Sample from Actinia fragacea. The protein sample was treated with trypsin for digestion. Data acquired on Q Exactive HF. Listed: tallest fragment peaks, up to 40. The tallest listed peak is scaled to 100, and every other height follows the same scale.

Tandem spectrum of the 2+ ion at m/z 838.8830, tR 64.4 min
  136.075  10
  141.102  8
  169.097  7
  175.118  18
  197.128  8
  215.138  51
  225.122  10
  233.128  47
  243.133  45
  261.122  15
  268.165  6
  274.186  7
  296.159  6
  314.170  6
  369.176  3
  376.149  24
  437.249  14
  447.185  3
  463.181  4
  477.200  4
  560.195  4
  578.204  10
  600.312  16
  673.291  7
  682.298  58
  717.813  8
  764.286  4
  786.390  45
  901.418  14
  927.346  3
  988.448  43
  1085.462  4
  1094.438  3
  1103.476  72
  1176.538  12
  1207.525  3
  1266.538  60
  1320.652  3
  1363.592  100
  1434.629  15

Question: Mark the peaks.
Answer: 175.118 = y(1), 274.186 = y(2), 437.249 = y(3), 600.312 = y(4), 786.390 = y(5), 901.418 = y(6), 988.448 = y(7), 1103.476 = y(8), 1266.538 = y(9), 1363.592 = y(10), 682.298 = y(10)++, 1434.629 = y(11), 717.813 = y(11)++, 243.133 = b(2), 314.170 = b(3), 1085.462 = y(8)-H2O, 673.291 = y(10)-H2O++, 225.122 = b(2)-H2O, 296.159 = b(3)-H2O, 215.138 = a(2), 141.102 = internal AP-CO, 169.097 = internal AP, 233.128 = internal PY-CO, 261.122 = internal PY, 376.149 = internal PYD, 447.185 = internal APYD, 463.181 = internal PYDS, 578.204 = internal PYDSD, 764.286 = internal PYDSDW, 136.075 = immonium Y

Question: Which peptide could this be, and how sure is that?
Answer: ELAPYDSDWYYVR
Estimated probability: 99%

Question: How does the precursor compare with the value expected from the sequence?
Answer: Calculated m/z 838.8832 implies an error of -0.2 ppm.

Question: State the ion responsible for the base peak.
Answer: m/z 1363.592 is due to y(10), that is, the last 10 residues (PYDSDWYYVR), charge 1+.

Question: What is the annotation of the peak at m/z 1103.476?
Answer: m/z 1103.476 represents y(8), namely the last 8 residues (DSDWYYVR), charge 1+.

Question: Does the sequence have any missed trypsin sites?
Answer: No site was missed.